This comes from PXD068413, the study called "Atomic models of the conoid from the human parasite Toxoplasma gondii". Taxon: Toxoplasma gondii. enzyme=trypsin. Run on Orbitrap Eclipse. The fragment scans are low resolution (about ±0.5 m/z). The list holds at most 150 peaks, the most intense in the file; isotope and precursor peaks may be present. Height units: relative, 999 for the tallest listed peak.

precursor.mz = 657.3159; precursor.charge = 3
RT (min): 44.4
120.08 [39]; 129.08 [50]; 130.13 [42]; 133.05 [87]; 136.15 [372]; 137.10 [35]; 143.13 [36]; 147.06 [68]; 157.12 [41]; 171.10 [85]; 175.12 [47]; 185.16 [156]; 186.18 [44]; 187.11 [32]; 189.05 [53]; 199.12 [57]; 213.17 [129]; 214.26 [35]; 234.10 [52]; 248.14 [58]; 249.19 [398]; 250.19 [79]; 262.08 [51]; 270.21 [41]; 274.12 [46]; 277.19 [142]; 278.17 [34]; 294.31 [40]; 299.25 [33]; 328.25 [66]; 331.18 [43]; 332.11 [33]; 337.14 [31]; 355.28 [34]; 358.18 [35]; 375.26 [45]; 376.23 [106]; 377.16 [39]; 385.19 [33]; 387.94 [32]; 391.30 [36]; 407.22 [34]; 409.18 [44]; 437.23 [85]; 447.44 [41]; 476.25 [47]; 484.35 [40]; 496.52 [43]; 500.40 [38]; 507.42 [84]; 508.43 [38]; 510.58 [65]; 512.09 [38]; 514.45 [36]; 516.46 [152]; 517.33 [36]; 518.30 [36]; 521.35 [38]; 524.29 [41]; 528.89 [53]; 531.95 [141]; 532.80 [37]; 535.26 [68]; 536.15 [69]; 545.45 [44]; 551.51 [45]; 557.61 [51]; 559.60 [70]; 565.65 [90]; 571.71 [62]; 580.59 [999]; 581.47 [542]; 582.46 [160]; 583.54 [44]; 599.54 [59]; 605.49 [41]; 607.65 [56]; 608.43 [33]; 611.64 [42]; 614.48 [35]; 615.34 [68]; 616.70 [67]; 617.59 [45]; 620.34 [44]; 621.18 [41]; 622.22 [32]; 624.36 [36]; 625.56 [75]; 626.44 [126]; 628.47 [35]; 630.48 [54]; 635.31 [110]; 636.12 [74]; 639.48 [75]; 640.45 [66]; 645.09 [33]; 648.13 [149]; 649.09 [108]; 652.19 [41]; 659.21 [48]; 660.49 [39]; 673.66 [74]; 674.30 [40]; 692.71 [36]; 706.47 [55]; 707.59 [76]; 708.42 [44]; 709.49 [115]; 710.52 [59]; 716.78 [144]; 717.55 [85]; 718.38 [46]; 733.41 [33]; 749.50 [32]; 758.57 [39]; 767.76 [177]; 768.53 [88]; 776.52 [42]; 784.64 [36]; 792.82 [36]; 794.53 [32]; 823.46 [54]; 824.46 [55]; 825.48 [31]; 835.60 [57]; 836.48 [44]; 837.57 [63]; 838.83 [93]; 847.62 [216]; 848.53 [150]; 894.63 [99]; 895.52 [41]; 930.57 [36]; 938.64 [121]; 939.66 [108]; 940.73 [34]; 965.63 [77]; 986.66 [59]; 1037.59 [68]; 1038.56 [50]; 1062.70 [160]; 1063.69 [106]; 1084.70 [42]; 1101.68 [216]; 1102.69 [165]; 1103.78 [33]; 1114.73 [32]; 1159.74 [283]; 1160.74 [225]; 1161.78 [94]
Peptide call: YLC(+57.02)TSGEPPAAYDRLEK - near certain
Modified residues: carbamidomethylation on C3
Formula: C86H132N22O29S
Calculated monoisotopic mass: 1968.9251 Da
Explained intensity: 32%
Backbone bonds with an ion: 10 of 16
Protein's organism: Toxoplasma gondii
Measured neutral mass: 1968.926 Da
Residues the ladder does not order: Y1-L2, S5-E7, R14-K17
Peak assignments: 136.15 (imm Y), 249.19 (a2), 277.19 (b2), 437.23 (b3), 531.95 (y9++), 545.45 (y4), 565.65 (y15+++ or b11-H2O++), 580.59 (y10++), 660.49 (y5), 716.78 (y13++), 767.76 (y14++), 823.46 (y6), 847.62 (y15++), 894.63 (y7), 895.52 (y7 M+1), 965.63 (y8), 1062.70 (y9), 1063.69 (y9 M+1), 1159.74 (y10), 1160.74 (y10 M+1)